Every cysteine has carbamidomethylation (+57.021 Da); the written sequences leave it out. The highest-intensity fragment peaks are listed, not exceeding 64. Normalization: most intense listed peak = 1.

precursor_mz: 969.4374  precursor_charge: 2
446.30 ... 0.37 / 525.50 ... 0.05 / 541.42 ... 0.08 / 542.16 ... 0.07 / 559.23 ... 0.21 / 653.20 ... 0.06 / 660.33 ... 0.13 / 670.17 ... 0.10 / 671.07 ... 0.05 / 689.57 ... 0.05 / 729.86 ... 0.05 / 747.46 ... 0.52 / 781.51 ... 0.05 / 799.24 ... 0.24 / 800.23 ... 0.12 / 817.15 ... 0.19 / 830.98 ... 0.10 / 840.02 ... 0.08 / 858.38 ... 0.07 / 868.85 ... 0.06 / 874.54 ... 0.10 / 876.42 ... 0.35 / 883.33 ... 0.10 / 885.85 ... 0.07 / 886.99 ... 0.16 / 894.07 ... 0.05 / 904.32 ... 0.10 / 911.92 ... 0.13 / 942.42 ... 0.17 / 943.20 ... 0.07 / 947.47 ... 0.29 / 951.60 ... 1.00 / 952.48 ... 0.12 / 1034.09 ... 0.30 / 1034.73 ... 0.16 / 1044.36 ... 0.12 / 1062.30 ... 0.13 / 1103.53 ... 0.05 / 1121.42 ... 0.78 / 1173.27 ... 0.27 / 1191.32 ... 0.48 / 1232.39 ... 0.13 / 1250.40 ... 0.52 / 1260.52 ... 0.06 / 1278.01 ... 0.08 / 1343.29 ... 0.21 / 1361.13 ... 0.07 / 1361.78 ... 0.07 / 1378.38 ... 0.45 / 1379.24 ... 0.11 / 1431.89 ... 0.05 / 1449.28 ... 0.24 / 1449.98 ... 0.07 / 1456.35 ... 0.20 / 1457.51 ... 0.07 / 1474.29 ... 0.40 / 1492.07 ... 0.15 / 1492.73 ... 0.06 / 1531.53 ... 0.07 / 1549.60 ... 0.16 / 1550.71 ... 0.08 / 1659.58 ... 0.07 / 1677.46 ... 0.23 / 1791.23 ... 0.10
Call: DGSQTAQESSAESTLGQNK 99%
Mods: none | Theoretical neutral mass: 1936.8610 Da | Precursor error: -0.4 ppm | Precursor neutral mass: 1936.860 Da | Order not shown by the fragments: Q4-A6, N18-K19
Identified fragments: 446.30 is y4; 559.23 is y5; 660.33 is y6; 670.17 is b7-H2O; 747.46 is y7; 799.24 is b8-H2O; 817.15 is b8; 830.98 is y16-H2O++; 840.02 is y16++; 858.38 is y8-H2O; 874.54 is y17-H2O++; 876.42 is y8; 883.33 is y17++; 904.32 is b9; 911.92 is y18++; 947.47 is y9; 1034.09 is y10; 1044.36 is b11-H2O; 1062.30 is b11; 1103.53 is y11-H2O; 1121.42 is y11; 1173.27 is b12-H2O; 1191.32 is b12; 1232.39 is y12-H2O; 1250.40 is y12; 1260.52 is b13-H2O; 1378.38 is y13; 1379.24 is y13 isotope; 1492.73 is b15; 1531.53 is b16-H2O; 1549.60 is b16; 1659.58 is b17-H2O; 1677.46 is b17

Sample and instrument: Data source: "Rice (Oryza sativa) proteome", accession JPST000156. The analysed material came from Oryza sativa. Experimental condition: material: undifferentiated cultured cells; extract: tryptic digest; fraction: SCX fraction 1. Digestion was done with trypsin. The measurements were made on LTQ Orbitrap. The fragment scans are low resolution (about ±0.5 m/z).